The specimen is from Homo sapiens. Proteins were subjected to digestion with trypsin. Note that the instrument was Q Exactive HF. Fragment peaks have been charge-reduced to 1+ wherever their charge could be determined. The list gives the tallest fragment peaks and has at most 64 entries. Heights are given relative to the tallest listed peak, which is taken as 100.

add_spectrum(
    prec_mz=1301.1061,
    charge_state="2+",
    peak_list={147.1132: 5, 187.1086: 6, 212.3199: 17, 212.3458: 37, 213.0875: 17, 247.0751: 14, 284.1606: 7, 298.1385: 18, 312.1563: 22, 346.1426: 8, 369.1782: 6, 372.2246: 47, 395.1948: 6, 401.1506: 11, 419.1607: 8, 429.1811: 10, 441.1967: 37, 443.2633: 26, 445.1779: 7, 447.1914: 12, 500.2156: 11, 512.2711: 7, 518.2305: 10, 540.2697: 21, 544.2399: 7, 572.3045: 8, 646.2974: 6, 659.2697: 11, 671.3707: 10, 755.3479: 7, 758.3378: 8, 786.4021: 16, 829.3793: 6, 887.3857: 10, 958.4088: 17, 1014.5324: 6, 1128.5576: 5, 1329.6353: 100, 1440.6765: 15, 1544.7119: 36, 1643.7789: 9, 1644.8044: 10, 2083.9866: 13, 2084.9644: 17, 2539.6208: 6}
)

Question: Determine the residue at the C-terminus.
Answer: It is lysine (K).

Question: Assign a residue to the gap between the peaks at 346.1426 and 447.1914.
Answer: The step is 101.0488; threonine (T) has residue mass 101.0477 and matches it.

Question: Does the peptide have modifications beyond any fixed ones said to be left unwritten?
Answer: None.

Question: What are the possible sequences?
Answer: MDVTAPDVEVSQPSMEVDVEAPGAK - 0.99

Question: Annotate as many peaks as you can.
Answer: {"147.1132": "y1", "187.1086": "internal VS", "213.0875": "internal PD", "247.0751": "b2", "298.1385": "internal EAP", "312.1563": "internal PDV", "346.1426": "b3", "372.2246": "y4", "429.1811": "b4-H2O", "441.1967": "internal PDVE", "443.2633": "y5", "445.1779": "internal PSME", "447.1914": "b4", "500.2156": "b5-H2O", "518.2305": "b5", "540.2697": "internal PDVEV", "572.3045": "y6", "659.2697": "internal PSMEVD", "671.3707": "y7", "786.4021": "y8", "829.3793": "b8", "958.4088": "b9", "1128.5576": "y22^2", "1329.6353": "y13", "1440.6765": "y14-NH3", "1544.7119": "y15", "1643.7789": "y16", "2083.9866": "y20"}